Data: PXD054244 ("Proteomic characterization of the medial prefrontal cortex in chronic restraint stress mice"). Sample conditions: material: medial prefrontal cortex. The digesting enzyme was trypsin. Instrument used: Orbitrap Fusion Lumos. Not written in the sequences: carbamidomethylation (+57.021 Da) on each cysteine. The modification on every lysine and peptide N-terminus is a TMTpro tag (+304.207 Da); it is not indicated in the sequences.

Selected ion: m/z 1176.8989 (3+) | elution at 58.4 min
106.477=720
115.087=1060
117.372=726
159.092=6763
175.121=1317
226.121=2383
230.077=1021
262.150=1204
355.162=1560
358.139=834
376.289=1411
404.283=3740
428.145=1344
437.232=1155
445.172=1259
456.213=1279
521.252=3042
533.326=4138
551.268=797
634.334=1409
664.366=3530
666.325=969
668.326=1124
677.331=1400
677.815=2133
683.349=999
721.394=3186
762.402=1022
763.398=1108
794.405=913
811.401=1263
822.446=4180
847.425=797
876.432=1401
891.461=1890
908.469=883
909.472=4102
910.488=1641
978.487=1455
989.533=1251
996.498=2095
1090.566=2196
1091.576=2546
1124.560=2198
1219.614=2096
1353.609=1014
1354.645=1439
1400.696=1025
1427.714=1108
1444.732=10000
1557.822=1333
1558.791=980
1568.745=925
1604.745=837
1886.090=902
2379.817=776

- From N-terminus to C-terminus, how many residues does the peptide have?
  Length: 28 residues.

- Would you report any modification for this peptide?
  Modifications to report: none.

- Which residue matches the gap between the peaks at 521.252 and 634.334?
  The gap is 113.082, which matches leucine or isoleucine (L/I), residue mass 113.084.

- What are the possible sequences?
  VEMGTSSQNDVDMSWIPQETLNQIMQSR, high

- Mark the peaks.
  immonium W (159.092); y1 (175.121); internal-PQ (226.121); internal-ND (230.077); y2 (262.150); internal-PQE (355.162); internal-QND (358.139); a1 (376.289); b1 (404.283); internal-SQND (445.172); internal-PQET (456.213); y4 (521.252); b2 (533.326); y5 (634.334); b3 (664.366); b4 (721.394); y6 (762.402); b5 (822.446); y7 (876.432); b6-H2O (891.461); b6 (909.472); b7-H2O (978.487); y8 (989.533); b7 (996.498); y9 (1090.566); y9 13C (1091.576); b8 (1124.560); y10 (1219.614); b10 (1353.609); y12-NH3 (1427.714); y12 (1444.732); y13 (1557.822)

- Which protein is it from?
  Translocon-associated protein subunit alpha (Ssr1, A0A286YCT4), residues 241 to 268.